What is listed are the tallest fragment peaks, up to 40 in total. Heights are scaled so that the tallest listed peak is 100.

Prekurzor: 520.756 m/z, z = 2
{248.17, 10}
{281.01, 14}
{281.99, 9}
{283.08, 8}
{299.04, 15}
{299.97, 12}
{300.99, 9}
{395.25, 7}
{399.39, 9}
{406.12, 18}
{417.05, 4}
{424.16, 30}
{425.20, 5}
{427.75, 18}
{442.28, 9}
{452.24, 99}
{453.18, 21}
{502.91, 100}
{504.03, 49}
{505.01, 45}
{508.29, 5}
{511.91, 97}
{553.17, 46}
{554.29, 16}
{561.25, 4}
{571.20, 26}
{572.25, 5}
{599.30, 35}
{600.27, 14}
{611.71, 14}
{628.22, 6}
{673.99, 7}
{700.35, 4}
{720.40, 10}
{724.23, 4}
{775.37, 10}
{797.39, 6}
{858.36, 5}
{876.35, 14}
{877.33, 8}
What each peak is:
248.17  y2 +TK
395.25  y3 +F
452.24  y4 +G
599.30  y5 +F
700.35  y6 +T
797.39  y7 +P
399.39  y7++
427.75  y8++ +G
442.28  b5
424.16  b5-H2O
571.20  b6-H2O
628.22  b7-H2O
775.37  b8-H2O
876.35  b9-H2O
561.25  a6
511.91  precursor-H2O++
425.20  b5-H2O isotope
453.18  y4 isotope
572.25  b6-H2O isotope
600.27  y5 isotope
877.33  b9-H2O isotope
Leading candidate: EGGPTFGFTK (0.99)
PTMs: none
Calculated monoisotopic mass: 1039.4975 Da
Matched intensity: 53%
Backbone bonds with an ion: 7 of 9
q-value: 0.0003
Protein match: Photosystem II 22 kDa protein, chloroplastic (KP509_36G021200, A0A8T2QA93)
Location: 187-196

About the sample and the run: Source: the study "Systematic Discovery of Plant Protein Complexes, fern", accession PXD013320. Sampled organism(s): Ceratopteris richardii. Experimental condition: run type: fraction series; material: frond extract; extract: native extract, size exclusion chromatography. The digestion used trypsin. The mass spectrometer was Orbitrap Fusion. Fragments were measured at unit resolution, so match them within 0.5 m/z.